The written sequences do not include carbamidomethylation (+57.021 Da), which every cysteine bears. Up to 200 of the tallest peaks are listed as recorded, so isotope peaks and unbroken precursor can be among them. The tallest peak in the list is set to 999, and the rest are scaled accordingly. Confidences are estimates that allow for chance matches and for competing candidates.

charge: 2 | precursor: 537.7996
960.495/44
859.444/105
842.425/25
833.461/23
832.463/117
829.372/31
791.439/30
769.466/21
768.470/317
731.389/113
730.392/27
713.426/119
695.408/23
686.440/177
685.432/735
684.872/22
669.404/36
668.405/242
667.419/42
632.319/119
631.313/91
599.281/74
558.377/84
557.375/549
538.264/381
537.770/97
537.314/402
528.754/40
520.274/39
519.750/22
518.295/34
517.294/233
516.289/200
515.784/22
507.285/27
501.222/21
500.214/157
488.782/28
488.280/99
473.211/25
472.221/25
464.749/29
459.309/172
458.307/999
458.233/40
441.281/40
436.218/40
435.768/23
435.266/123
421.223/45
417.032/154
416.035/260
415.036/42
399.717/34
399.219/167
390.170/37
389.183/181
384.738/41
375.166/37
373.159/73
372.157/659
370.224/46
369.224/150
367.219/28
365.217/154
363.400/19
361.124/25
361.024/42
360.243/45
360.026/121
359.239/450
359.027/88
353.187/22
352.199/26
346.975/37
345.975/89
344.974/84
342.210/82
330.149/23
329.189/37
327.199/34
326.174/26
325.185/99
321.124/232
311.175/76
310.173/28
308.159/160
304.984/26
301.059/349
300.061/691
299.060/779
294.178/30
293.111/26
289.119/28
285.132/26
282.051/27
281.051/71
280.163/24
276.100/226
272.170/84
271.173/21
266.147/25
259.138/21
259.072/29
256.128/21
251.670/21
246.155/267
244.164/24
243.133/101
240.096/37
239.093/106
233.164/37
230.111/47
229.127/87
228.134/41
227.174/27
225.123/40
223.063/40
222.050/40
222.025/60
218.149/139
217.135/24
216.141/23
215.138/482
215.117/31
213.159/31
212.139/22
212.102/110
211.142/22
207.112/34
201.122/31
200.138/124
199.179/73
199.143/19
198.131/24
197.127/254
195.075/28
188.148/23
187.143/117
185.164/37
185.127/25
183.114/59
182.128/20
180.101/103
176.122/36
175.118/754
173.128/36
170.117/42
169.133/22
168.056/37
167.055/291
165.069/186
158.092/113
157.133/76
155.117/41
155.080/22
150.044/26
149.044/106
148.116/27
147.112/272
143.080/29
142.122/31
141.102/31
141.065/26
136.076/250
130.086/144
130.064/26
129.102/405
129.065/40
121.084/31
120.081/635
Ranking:
1. ELM(+15.99)QVVLAR - 99%
Elemental formula: C46H83N13O14S
Theoretical neutral mass: 1073.5903 Da
Share of listed intensity explained: 37%
Taxon: Mus musculus
Annotation: 158.092 y1-NH3, 175.118 y1, 176.122 y1 iso1, 215.138 a2, 216.141 a2 iso1, 225.123 b2-H2O, 229.127 y2-NH3, 243.133 b2, 246.155 y2, 327.199 int(QVV), 342.210 y3-NH3, 359.239 y3, 360.243 y3 iso1, 372.157 b3-H2O, 373.159 b3-H2O iso1, 375.166 int(M(+15.99)QV), 389.183 int(LM(+15.99)Q), 390.170 b3, 441.281 y4-NH3, 458.307 y4, 459.309 y4 iso1, 500.214 b4-H2O, 557.375 y5, 558.377 y5 iso1, 599.281 b5-H2O, 668.405 y6-NH3, 669.404 y6-NH3 iso1, 685.432 y6, 686.440 y6 iso1, 768.470 y7-CH4SO, 832.463 y7, 833.461 y7 iso1

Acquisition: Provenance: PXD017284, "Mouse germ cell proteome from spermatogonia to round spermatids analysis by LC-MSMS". The analysed material came from Mus musculus. Experimental condition: material: male germ cells; fraction: fraction 3. The protein sample was treated with trypsin for digestion. Fragment spectra were generated by HCD and measured on Q Exactive HF.